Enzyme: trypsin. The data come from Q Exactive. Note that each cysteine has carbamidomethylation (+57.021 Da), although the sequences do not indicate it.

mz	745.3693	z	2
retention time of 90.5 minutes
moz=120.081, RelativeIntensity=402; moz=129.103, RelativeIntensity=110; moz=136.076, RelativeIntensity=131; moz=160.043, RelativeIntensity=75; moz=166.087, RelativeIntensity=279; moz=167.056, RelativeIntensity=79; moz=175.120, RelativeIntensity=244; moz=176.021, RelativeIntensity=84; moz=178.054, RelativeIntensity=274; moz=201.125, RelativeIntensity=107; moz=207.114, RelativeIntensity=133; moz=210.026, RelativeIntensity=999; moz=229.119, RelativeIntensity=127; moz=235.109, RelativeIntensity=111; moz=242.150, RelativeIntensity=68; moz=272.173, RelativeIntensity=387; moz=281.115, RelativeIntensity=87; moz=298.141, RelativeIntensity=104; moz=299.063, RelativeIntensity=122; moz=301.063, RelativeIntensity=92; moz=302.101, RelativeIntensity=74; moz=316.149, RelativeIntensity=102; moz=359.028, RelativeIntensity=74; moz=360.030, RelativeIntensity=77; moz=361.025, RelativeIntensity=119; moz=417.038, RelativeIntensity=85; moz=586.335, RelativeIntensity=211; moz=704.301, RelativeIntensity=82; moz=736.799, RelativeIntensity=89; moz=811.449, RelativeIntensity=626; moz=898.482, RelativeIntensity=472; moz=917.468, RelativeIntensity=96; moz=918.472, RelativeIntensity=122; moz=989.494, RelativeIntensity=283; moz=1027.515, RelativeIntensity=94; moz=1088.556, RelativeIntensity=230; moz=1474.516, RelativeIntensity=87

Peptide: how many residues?
Its length is 14 residues.

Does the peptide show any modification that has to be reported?
No, nothing to report.

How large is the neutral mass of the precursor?
Using (m/z − 1.00728) × 2, the mass is 1488.724 Da.

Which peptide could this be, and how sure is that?
DLSFESPGAPNSLR, probability 99%

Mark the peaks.
120.08 imm F
175.12 y_1
201.13 a_2
229.12 b_2
298.14 b_3-18
316.15 b_3
586.34 y_5
811.45 y_8
898.48 y_9
1027.52 y_10

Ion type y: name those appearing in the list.
y1, y5, y8, y9 and y10.